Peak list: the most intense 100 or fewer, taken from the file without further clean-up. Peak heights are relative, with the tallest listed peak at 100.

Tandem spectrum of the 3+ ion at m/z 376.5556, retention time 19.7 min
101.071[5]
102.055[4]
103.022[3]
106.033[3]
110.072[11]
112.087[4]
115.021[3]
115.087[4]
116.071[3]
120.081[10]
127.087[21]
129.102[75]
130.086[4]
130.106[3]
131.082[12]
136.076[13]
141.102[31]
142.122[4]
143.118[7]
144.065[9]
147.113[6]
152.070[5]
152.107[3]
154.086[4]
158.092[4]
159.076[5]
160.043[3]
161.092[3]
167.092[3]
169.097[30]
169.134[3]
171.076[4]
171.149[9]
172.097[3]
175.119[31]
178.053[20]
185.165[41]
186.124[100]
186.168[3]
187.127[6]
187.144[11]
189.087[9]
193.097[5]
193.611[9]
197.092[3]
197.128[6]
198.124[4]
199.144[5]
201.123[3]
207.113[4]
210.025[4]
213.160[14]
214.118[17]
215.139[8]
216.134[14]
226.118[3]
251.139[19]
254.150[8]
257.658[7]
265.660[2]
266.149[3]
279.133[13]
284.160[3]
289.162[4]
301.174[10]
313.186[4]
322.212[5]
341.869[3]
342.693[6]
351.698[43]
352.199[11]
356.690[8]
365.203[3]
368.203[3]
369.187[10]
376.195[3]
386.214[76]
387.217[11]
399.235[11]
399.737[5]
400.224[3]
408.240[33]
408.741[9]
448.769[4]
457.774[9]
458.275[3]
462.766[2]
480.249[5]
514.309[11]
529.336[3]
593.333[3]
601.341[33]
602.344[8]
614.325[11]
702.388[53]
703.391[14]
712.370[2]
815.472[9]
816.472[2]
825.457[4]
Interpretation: NVVLTSKPNR (prob. 99%)
Mods: none
Chemical formula: C48H86N16O15
Calculated mass: 1126.6459 Da
Precursor mass error: -0.8 ppm
Matched intensity: 61%
Bonds covered: 8 of 9
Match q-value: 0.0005
Species: Macrostomum lignano
Precursor neutral mass: 1126.645 Da
What each peak is: 112.087: Imm-R-NH3, 158.092: y1-NH3, 161.092: int. TS-CO, 171.076: int. TS-H2O, 171.149: int. VV-CO, 175.119: y1, 185.165: int. VL-CO, 186.124: a2, 186.168: int. VL-CO iso1, 187.127: a2 iso1, 187.144: int. LT-CO, 189.087: int. TS, 193.611: y3²⁺, 197.092: b2-NH3, 197.128: int. LT-H2O, 198.124: int. SK-H2O, 199.144: int. VV, 213.160: int. VL, 214.118: b2, 215.139: int. LT, 216.134: int. SK, 257.658: y4²⁺, 289.162: y2, 301.174: y5²⁺, 313.186: b3, 342.693: y6-H2O²⁺, 351.698: y6²⁺, 352.199: y6²⁺ iso1, 368.203: y3-H2O, 369.187: y3-NH3, 386.214: y3, 387.217: y3 iso1, 399.235: y7-H2O²⁺, 399.737: y7-H2O²⁺ iso1, 408.240: y7²⁺, 408.741: y7²⁺ iso1, 448.769: y8-H2O²⁺, 457.774: y8²⁺, 458.275: y8²⁺ iso1, 514.309: y4, 601.341: y5, 602.344: y5 iso1, 702.388: y6, 703.391: y6 iso1, 815.472: y7, 816.472: y7 iso1

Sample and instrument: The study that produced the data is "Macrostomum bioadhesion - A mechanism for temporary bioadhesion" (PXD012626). The sample was taken from Macrostomum lignano. Conditions of this sample: strain: DV1; material: adhesive footprints. The peptides result from digestion with trypsin. Setup: Q Exactive, HCD.